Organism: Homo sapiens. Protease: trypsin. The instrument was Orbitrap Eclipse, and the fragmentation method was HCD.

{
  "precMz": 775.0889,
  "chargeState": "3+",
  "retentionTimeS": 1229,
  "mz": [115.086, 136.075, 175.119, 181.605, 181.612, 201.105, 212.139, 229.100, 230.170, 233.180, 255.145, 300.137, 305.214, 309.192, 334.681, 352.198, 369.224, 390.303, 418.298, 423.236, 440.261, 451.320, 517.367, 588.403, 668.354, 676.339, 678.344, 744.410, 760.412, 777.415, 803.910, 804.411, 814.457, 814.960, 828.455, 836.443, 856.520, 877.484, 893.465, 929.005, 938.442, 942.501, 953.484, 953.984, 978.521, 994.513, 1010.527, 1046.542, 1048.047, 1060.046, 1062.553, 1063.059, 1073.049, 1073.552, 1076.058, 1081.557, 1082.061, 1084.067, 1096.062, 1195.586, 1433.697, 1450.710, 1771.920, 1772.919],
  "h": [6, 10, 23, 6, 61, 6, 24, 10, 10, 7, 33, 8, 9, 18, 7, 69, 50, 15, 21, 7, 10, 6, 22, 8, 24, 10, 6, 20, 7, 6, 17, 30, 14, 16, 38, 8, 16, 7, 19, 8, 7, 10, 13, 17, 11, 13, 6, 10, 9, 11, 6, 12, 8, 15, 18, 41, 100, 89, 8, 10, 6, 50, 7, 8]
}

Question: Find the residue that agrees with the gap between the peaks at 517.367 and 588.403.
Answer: Observed 71.036, residue mass 71.037, matched to alanine (A).

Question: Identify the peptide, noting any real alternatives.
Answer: [TMTpro]-IVAERPGTNSTGPAPMAPPR (confidence 99%)

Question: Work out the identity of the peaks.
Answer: y(1) = 175.12, int PM-28 = 201.11, int PM = 229.10, y(2)-17 = 255.15, int APM = 300.14, intact tag = 305.21, y(6)^2+ = 334.68, y(3)-17 = 352.20, y(3) = 369.22, a(1) = 390.30, b(1) = 418.30, y(4)-17 = 423.24, y(4) = 440.26, b(2) = 517.37, b(3) = 588.40, y(6) = 668.35, b(12)^2+ = 744.41, y(16)^2+ = 803.91, y(16)^2+ M+1 = 804.41, b(14)^2+ = 828.46, y(8) = 836.44, b(5)-17 = 856.52, y(9) = 893.47, b(16)^2+ = 942.50, y(19)^2+ = 953.48, y(19)^2+ M+1 = 953.98, y(10) = 994.51, y(12) = 1195.59, y(15) = 1450.71